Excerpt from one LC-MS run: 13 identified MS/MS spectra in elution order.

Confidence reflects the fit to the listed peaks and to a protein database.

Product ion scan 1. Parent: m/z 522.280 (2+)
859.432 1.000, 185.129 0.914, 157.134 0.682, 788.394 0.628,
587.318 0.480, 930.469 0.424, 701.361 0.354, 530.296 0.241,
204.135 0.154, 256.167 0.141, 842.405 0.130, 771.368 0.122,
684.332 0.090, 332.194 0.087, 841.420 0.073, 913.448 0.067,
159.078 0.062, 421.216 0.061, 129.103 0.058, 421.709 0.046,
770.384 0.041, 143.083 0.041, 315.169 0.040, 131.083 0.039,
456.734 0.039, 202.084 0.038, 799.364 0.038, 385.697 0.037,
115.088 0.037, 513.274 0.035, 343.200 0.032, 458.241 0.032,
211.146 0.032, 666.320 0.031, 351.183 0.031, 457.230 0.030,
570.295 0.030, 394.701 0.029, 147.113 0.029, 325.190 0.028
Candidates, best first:
1) LAASNGPTQGK	very high
Bond coverage: 9 of 10
Measured neutral mass: 1042.545 Da
Marked peaks: internal-AA-CO (115.088), y1-H2O+ (129.103), internal-AS-CO (131.083), internal-AA (143.083), y1+ (147.113), a2+ (157.134), internal-AS (159.078), b2+ (185.129), internal-SN (202.084), y2+ (204.135), b3+ (256.167), y3-NH3+ (315.169), b4-H2O+ (325.190), y3+ (332.194), b4+ (343.200), y7++ (351.183), y8-H2O++ (385.697), y8++ (394.701), y9-H2O++ (421.216), y9-NH3++ (421.709), y10-H2O++ (456.734), y10-NH3++ (457.230), precursor-H2O++ (513.274), y5+ (530.296), y6-NH3+ (570.295), y6+ (587.318), y7-NH3+ (684.332), y7+ (701.361), y8-H2O+ (770.384), y8-NH3+ (771.368), y8+ (788.394), y9-H2O+ (841.420), y9-NH3+ (842.405), y9+ (859.432), y10-NH3+ (913.448), y10+ (930.469)

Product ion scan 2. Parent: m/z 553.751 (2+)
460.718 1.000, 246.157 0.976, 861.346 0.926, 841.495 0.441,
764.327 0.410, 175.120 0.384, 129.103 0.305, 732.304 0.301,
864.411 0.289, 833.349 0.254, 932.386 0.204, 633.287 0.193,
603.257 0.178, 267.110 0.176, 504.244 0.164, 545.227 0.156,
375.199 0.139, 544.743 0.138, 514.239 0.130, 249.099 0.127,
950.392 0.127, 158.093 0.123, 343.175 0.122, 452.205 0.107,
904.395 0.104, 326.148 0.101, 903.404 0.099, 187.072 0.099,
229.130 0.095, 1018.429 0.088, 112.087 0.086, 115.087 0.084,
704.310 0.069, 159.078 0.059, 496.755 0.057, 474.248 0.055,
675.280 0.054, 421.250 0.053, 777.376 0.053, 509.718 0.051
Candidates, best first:
1) ADRMEEEAR	very high
Bond coverage: 7 of 8
Measured neutral mass: 1105.487 Da
Marked peaks: imm. R-NH3 (112.087), y1-NH3+ (158.093), a2+ (159.078), y1+ (175.120), b2+ (187.072), y2-NH3+ (229.130), y2+ (246.157), b3-NH3+ (326.148), b3+ (343.175), y3+ (375.199), y7-NH3++ (452.205), y7++ (460.718), y4+ (504.244), y8-NH3++ (509.718), precursor-H2O++ (544.743), b5+ (603.257), y5+ (633.287), a6+ (704.310), b6+ (732.304), y6+ (764.327), a7+ (833.349), b7+ (861.346), y7-NH3+ (903.404), b8+ (932.386), y8-NH3+ (1018.429)

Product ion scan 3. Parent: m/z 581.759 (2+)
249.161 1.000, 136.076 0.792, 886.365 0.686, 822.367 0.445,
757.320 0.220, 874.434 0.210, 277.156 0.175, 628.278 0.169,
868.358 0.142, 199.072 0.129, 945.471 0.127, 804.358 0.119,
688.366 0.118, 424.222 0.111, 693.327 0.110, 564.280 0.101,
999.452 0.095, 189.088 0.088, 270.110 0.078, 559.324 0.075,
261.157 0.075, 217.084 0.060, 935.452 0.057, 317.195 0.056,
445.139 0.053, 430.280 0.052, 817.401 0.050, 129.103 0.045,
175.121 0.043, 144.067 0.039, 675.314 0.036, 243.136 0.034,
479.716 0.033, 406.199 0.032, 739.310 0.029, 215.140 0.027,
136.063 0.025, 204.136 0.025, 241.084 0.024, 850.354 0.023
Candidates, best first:
1) YIEEGM(+15.99)YGGK	very high
Bond coverage: 7 of 9
Measured neutral mass: 1161.503 Da
Marked peaks: y1-H2O+ (129.103), imm. Y (136.076), y2+ (204.136), internal-IE-CO (215.140), internal-IE (243.136), a2+ (249.161), y3+ (261.157), b2+ (277.156), b3+ (406.199), y4+ (424.222), y6-CH4SO+ (564.280), y6+ (628.278), y7-CH4SO+ (693.327), y7+ (757.320), y8-CH4SO+ (822.367), y8-H2O+ (868.358), y8+ (886.365), y9-CH4SO+ (935.452), y9+ (999.452)

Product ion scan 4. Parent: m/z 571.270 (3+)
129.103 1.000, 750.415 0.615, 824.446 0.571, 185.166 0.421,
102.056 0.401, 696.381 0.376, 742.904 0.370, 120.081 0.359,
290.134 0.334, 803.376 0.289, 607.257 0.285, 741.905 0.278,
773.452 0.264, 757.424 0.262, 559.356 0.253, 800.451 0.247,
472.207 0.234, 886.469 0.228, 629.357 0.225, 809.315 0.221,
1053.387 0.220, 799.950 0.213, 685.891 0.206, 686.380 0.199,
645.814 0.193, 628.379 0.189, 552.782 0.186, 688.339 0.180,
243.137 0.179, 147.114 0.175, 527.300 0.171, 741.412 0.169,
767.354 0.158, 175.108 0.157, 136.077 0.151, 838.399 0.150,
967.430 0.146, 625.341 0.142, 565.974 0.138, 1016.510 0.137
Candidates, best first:
1) (-17.03)-QYFGESDEDVNAKVK	high
Bond coverage: 5 of 14
Measured neutral mass: 1710.788 Da
Marked peaks: imm. E (102.056), imm. F (120.081), y1-H2O+ (129.103), imm. Y (136.077), y1+ (147.114), y10++ (552.782), y5+ (559.356), y12++ (645.814), y7+ (773.452)

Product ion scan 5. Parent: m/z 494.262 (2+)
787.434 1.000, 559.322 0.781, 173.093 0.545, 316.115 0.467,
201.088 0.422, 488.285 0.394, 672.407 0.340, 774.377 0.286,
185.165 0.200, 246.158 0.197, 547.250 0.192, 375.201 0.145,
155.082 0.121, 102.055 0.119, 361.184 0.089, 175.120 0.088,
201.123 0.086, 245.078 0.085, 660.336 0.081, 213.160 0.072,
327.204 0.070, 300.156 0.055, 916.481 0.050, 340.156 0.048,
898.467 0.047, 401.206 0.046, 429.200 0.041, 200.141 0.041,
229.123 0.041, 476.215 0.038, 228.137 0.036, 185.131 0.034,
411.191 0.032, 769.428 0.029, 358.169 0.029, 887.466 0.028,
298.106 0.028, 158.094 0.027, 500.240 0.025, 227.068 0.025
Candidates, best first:
1) AEDLALEAR	very high
Bond coverage: 8 of 8
Measured neutral mass: 986.509 Da
Marked peaks: imm. E (102.055), y1-NH3+ (158.094), a2+ (173.093), y1+ (175.120), internal-LA (185.131), b2+ (201.088), internal-ED-H2O (227.068), internal-ED (245.078), y2+ (246.158), b3-H2O+ (298.106), internal-DLA (300.156), b3+ (316.115), y3+ (375.201), a4+ (401.206), b4-H2O+ (411.191), b4+ (429.200), y4+ (488.285), b5+ (500.240), y5+ (559.322), y6+ (672.407), y7-H2O+ (769.428), y7+ (787.434), y8-H2O+ (898.467), y8+ (916.481)

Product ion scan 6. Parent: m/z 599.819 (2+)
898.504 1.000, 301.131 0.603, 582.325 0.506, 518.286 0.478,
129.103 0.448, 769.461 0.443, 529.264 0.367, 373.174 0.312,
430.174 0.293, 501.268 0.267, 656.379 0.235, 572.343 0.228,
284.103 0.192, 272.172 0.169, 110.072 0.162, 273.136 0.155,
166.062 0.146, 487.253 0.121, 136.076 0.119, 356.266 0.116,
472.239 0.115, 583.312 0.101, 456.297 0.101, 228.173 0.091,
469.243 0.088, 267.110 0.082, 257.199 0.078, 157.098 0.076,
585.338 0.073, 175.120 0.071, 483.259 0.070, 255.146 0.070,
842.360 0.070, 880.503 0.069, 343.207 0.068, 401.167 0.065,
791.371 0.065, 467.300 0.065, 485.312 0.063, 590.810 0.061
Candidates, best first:
1) YHELAELAPR	very high
Bond coverage: 9 of 9
Measured neutral mass: 1197.623 Da
Marked peaks: imm. H (110.072), imm. Y (136.076), y1+ (175.120), y2-NH3+ (255.146), internal-HE (267.110), y2+ (272.172), a2+ (273.136), b2+ (301.131), y3+ (343.207), b3+ (430.174), y4+ (456.297), y9++ (518.286), y5+ (585.338), precursor-H2O++ (590.810), y6+ (656.379), y7+ (769.461), y8+ (898.504)

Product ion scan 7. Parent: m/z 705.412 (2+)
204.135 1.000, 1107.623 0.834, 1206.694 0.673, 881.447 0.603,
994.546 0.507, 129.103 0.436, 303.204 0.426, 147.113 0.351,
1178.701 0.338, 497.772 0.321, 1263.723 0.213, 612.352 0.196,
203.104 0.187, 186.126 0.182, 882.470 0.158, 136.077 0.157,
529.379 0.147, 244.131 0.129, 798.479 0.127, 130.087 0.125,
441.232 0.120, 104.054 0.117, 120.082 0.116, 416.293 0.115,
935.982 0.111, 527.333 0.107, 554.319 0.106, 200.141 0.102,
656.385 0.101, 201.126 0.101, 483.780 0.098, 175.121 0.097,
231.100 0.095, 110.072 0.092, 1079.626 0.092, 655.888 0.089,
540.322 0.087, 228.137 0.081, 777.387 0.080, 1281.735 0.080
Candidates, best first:
1) VGAEVRPGDILVGK	very high
Bond coverage: 9 of 13
Measured neutral mass: 1408.809 Da
Marked peaks: a2+ (129.103), y1-NH3+ (130.087), y1+ (147.113), y2-H2O+ (186.126), a3+ (200.141), y2+ (204.135), b3+ (228.137), y3+ (303.204), y4+ (416.293), b9++ (441.232), b10++ (497.772), y10++ (527.333), y5+ (529.379), b11++ (554.319), b6+ (612.352), y13++ (655.888), y13++ M+1 (656.385), y8+ (798.479), b9+ (881.447), b10+ (994.546), a11+ (1079.626), b11+ (1107.623), a12+ (1178.701), b12+ (1206.694), b13+ (1263.723)

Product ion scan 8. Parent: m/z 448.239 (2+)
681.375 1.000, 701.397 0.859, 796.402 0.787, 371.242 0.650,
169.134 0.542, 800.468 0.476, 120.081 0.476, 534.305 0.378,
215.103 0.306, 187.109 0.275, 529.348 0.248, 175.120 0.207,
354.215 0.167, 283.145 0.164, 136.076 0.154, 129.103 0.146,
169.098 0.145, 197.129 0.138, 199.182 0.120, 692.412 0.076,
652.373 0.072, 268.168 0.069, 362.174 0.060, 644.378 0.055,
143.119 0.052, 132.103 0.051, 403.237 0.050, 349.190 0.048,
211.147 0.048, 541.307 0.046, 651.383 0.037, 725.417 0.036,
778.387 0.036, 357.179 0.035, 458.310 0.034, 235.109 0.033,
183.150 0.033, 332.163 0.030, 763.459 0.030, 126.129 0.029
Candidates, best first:
1) VDFYPVR	very high
Bond coverage: 5 of 6
Measured neutral mass: 894.463 Da
Marked peaks: imm. F (120.081), imm. Y (136.076), internal-PV-CO (169.134), y1+ (175.120), a2+ (187.109), internal-PV (197.129), b2+ (215.103), y3-NH3+ (354.215), b3+ (362.174), y3+ (371.242), y4+ (534.305), y5+ (681.375), y6-H2O+ (778.387), y6+ (796.402)

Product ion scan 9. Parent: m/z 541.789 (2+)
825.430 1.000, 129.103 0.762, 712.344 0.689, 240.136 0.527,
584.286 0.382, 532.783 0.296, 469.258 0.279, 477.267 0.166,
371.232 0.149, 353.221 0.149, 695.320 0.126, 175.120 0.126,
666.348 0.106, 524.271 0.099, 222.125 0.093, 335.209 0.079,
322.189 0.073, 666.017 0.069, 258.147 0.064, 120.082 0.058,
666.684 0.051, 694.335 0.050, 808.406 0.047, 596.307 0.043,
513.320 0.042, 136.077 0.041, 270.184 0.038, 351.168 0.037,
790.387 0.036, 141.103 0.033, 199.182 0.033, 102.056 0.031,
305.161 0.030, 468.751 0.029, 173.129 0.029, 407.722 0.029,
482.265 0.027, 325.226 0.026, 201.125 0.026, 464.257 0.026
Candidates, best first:
1) EKLQDFFR	very high
Bond coverage: 7 of 7
Measured neutral mass: 1081.563 Da
Marked peaks: a1+ (102.056), imm. F (120.082), y1+ (175.120), b2-H2O+ (240.136), b2+ (258.147), y2-NH3+ (305.161), y2+ (322.189), b3-H2O+ (353.221), b3+ (371.232), y7-NH3++ (468.751), y3+ (469.258), y7++ (477.267), b4-NH3+ (482.265), precursor-H2O++ (532.783), y4+ (584.286), b5-H2O+ (596.307), y5-H2O+ (694.335), y5-NH3+ (695.320), y5+ (712.344), y6-NH3+ (808.406), y6+ (825.430)

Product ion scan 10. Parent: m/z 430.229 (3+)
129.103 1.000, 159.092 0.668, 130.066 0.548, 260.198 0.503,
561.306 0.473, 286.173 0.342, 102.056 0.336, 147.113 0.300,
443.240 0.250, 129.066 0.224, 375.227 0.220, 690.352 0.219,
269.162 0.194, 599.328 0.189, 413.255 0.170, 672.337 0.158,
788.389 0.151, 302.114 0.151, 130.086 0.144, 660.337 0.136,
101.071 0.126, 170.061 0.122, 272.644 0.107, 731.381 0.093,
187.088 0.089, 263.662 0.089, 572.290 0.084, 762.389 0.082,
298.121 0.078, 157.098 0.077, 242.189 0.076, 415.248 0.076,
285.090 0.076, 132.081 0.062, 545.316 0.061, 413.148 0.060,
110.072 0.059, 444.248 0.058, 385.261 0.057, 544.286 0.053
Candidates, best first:
1) GVKGAWEWDLK	very high
Bond coverage: 7 of 10
Measured neutral mass: 1287.665 Da
Marked peaks: internal-GA-CO (101.071), imm. E (102.056), internal-GA (129.066), a2+ (129.103), y1-NH3+ (130.086), y1+ (147.113), b2+ (157.098), imm. W (159.092), y2-H2O+ (242.189), y2+ (260.198), y4-NH3++ (272.644), internal-WD (302.114), y3+ (375.227), a5+ (385.261), b5+ (413.255), internal-KGAW (443.240), y4-NH3+ (544.286), y4+ (561.306), b6+ (599.328), y5-H2O+ (672.337), y5+ (690.352)

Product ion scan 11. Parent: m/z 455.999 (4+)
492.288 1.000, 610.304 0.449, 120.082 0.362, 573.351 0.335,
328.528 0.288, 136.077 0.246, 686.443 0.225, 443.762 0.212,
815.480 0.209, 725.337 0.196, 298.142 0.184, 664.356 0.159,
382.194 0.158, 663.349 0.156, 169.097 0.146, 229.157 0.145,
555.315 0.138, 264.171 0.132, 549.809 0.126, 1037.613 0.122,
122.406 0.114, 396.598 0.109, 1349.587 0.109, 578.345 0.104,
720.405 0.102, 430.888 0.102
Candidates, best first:
1) IMHIDIDPAEIGKNVR	very high
Bond coverage: 8 of 15
Measured neutral mass: 1819.967 Da
Marked peaks: internal-PA (169.097), internal-PAE (298.142), y9+++ (328.528), b3+ (382.194), y8++ (443.762), y9++ (492.288), y10++ (549.809), y5+ (573.351), b5+ (610.304), y6+ (686.443), y13++ (720.405), y7+ (815.480)

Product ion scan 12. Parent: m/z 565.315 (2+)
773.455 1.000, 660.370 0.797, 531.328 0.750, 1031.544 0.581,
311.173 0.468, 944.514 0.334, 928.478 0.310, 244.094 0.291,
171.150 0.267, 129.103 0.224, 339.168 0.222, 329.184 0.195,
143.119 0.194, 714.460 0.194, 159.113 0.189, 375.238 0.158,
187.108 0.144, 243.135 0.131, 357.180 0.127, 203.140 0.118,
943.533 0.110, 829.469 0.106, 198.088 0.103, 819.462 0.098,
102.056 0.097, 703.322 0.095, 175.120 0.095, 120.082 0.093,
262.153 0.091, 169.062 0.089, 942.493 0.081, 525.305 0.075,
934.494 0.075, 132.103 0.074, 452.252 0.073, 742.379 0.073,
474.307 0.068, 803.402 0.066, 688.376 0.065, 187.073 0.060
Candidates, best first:
1) EGGILEGVISR	very high
Bond coverage: 9 of 10
Measured neutral mass: 1128.615 Da
Marked peaks: a1+ (102.056), b2-H2O+ (169.062), y1+ (175.120), b2+ (187.073), internal-LE (243.135), b3+ (244.094), y2+ (262.153), a4+ (329.184), b4-H2O+ (339.168), b4+ (357.180), y3+ (375.238), b5-H2O+ (452.252), y4+ (474.307), y5+ (531.328), y6+ (660.370), y7+ (773.455)

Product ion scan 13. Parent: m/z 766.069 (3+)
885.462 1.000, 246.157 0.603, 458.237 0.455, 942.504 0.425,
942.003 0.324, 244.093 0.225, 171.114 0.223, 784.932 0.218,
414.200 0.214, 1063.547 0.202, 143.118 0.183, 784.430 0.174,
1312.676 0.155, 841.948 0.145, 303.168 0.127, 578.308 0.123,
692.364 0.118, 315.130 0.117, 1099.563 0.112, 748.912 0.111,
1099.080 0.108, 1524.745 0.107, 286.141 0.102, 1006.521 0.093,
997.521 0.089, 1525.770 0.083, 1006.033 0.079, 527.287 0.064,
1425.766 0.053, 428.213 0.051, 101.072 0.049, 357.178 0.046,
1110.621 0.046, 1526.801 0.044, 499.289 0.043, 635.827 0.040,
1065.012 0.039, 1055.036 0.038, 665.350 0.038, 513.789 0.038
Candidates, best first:
1) VADQISDAILDEIIARDPDAR	very high
Bond coverage: 14 of 20
Measured neutral mass: 2295.185 Da
Marked peaks: imm. Q (101.072), a2+ (143.118), b2+ (171.114), internal-DQ (244.093), y2+ (246.157), b3+ (286.141), internal-ADQ (315.130), internal-DQI (357.178), b4+ (414.200), y4+ (458.237), a5+ (499.289), y9++ (513.789), b5+ (527.287), y10++ (578.308), y11++ (635.827), y12++ (692.364), y13++ (748.912), y14++ (784.430), y14++ M+1 (784.932), y15++ (841.948), y16++ (885.462), y17++ (942.003), y17++ M+1 (942.504), y18-NH3++ (997.521), y18++ (1006.033), y19-NH3++ (1055.036), y19++ (1063.547), y20++ (1099.080)

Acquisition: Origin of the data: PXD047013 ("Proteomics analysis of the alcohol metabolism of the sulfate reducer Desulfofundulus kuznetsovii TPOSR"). Sample from Desulfofundulus sp. TPOSR. Experimental condition: strain: TPOSR (DSM 110707); genome: GCF_011393055.1; material: cells; time: mid-exponential phase. Proteolysis: trypsin. These are HCD spectra acquired on Orbitrap Exploris 480.